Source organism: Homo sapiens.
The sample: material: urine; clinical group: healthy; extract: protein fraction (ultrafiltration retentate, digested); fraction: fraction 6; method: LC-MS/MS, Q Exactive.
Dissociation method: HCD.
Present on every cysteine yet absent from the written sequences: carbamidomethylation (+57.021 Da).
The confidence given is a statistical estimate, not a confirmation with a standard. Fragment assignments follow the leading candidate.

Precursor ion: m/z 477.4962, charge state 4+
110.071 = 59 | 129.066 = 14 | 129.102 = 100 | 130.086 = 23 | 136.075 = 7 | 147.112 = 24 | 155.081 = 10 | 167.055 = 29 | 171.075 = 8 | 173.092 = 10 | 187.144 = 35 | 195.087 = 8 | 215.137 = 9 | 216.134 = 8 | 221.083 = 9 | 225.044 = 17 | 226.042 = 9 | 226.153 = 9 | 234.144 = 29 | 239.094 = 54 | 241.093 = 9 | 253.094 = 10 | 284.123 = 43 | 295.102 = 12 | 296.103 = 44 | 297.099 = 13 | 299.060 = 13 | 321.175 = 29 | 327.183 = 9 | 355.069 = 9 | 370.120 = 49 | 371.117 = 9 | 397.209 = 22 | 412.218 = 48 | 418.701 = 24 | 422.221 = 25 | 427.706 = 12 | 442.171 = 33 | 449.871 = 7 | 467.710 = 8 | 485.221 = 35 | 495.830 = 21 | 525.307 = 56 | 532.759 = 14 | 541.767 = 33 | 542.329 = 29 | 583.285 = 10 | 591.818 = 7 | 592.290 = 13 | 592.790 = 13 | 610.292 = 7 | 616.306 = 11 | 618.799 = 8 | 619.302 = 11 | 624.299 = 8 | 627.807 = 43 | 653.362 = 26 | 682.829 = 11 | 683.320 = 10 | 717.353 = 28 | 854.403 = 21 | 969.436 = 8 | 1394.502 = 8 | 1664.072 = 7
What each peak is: {"y1": 147.11, "y2": 234.14, "y3": 321.18, "y4": 422.22, "y6": 616.31, "y7": 717.35, "y8": 854.40, "y8^2+": 427.71, "y9": 969.44, "y9^2+": 485.22, "y10^2+": 541.77, "y11^2+": 592.29, "y12^2+": 627.81, "b2": 226.15, "b4": 412.22, "b5": 525.31, "b6": 653.36, "b6^2+": 327.18, "y1-H2O": 129.10, "y1-NH3": 130.09, "y2-H2O": 216.13, "y8-H2O^2+": 418.70, "y10-H2O^2+": 532.76, "y11-H2O^2+": 583.29, "y12-H2O^2+": 618.80, "y12-NH3^2+": 619.30, "y13-H2O^2+": 682.83, "y13-NH3^2+": 683.32, "int PG": 155.08, "int AT": 173.09, "int TL-CO": 187.14, "int GH": 195.09, "int TL": 215.14, "int DH": 253.09, "int PGE": 284.12, "int PGEL": 397.21, "immonium H": 110.07, "y11^2+ 13C": 592.79}
ID: KPGELQATLDHTGHTSSK
Estimated confidence: 99%
Mods: none
Elemental formula: C80H131N25O29
Matched intensity: 67%
Protein: Peptidase inhibitor 16 (PI16, Q6UXB8)
Residues: 379-396
Protein's organism: Homo sapiens
Precursor neutral mass: 1905.956 Da
Order taken from the database: K1-P2, G3-E4, G13-H14